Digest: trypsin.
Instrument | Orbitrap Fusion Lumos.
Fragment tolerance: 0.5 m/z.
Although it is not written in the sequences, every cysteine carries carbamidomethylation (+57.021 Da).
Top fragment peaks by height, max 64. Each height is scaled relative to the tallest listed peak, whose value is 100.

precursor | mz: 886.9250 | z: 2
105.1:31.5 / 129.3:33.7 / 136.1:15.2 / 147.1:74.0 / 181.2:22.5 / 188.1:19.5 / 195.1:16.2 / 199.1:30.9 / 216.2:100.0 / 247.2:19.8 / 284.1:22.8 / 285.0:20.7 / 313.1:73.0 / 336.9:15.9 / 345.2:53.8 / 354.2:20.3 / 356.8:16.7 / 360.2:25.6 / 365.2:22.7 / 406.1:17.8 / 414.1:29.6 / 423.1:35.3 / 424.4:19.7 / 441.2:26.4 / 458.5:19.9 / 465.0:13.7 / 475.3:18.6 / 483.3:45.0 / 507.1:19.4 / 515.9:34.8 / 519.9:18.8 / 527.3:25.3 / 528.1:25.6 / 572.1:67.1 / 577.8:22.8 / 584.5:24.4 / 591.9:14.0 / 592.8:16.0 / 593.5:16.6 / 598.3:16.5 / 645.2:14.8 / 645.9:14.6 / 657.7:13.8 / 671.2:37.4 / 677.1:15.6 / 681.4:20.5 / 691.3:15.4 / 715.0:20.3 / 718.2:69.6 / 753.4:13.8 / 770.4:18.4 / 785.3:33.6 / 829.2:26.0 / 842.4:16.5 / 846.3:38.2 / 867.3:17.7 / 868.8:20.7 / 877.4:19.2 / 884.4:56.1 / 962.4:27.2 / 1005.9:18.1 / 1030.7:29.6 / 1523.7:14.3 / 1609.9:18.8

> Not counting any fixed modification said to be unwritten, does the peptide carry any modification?
No, none.

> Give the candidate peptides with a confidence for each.
SQENLGNPSKNEDNVK (confidence 0.99)

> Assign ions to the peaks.
y1-H2O: 129.3
y1: 147.1
a2: 188.1
b2-NH3: 199.1
b2: 216.2
b3: 345.2
y3: 360.2
b4-H2O: 441.2
y4: 475.3
y9++: 515.9
b5: 572.1
y13++: 715.0
y6: 718.2
y7: 846.3
y9: 1030.7

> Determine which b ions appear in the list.
b2, b3 and b5.

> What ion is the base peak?
mz=216.2; ion=b2; description=the first 2 residues (SQ), charge 1+

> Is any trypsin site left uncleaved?
1: after K10.

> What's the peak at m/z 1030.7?
The signal at m/z 1030.7 is annotated y9: the last 9 residues (PSKNEDNVK), charge 1+.